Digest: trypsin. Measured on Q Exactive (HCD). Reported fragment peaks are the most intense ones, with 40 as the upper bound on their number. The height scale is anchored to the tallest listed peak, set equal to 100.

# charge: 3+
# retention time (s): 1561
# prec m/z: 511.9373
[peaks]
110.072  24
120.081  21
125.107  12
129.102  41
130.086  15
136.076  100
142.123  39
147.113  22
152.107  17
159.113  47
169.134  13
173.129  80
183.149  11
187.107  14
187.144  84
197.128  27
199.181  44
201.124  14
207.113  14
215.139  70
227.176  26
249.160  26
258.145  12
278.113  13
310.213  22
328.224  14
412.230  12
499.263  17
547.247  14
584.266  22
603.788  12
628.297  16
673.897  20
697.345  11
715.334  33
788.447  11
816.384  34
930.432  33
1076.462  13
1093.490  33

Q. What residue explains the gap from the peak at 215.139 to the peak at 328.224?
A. Gap of 113.085 observed, consistent with residue mass 113.084 for leucine or isoleucine (L/I).

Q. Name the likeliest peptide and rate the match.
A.
* LTLLYNTSESHQK | very strong, 99%

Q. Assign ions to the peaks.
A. immonium H 110.072 | y1-H2O 129.102 | y1-NH3 130.086 | immonium Y 136.076 | y1 147.113 | a2 187.144 | b2-H2O 197.128 | internal-LL-CO 199.181 | b2 215.139 | internal-LL 227.176 | y2-NH3 258.145 | internal-YN 278.113 | b3-H2O 310.213 | b3 328.224 | y3 412.230 | y4 499.263 | y9^2 547.247 | y10^2 603.788 | y5 628.297 | y6 715.334 | y7 816.384 | y8 930.432 | y9-NH3 1076.462 | y9 1093.490